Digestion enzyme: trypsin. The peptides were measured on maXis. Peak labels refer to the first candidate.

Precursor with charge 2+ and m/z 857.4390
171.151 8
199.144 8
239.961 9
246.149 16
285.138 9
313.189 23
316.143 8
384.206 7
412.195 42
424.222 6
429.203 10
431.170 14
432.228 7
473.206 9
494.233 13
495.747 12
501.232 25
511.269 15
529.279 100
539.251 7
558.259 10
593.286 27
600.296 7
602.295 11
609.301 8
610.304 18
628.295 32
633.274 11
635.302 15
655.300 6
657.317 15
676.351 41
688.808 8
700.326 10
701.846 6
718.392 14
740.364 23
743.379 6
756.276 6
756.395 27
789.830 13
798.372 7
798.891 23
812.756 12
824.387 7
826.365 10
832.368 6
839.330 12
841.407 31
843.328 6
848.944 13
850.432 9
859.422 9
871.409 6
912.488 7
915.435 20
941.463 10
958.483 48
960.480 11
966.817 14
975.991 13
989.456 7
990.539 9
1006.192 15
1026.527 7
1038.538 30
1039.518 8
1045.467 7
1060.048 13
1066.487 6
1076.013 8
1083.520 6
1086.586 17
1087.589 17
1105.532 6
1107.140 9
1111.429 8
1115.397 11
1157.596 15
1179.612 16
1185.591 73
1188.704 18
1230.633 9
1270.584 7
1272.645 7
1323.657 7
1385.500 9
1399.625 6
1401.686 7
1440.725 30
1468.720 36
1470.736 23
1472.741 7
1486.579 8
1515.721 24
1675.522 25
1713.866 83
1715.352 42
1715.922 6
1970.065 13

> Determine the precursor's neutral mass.
1712.863 Da, obtained as 2 × (m/z − 1.00728).

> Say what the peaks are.
246.149 y2, 432.228 y3, 529.279 y4, 676.351 y5, 958.483 y8, 1086.586 y9, 1157.596 y10, 1272.645 y11, 1401.686 y12, 1515.721 y14, 199.144 b2, 313.189 b4, 628.295 b7, 756.395 b8, 1038.538 b11, 1185.591 b12, 1468.720 b14, 798.891 b15^2, 511.269 y4-H2O, 941.463 y8-NH3, 424.222 b5-H2O, 539.251 b6-H2O, 171.151 a2, 1440.725 a14, 1713.866 precursor, 1087.589 y9 M+1

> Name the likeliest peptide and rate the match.
VVGGEDAKPGQFPWQV (confidence 99%)

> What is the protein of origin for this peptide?
Coagulation factor IX (F9, P00740), residues 227 to 242.

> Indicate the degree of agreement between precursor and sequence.
m/z (calc) = 857.4334; error = +6.5 ppm.

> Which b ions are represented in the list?
b2, b4, b7, b8, b11, b12, b14 and b15.

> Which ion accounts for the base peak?
What appears at m/z 529.279 is y4, namely the last 4 residues (PWQV), charge 1+.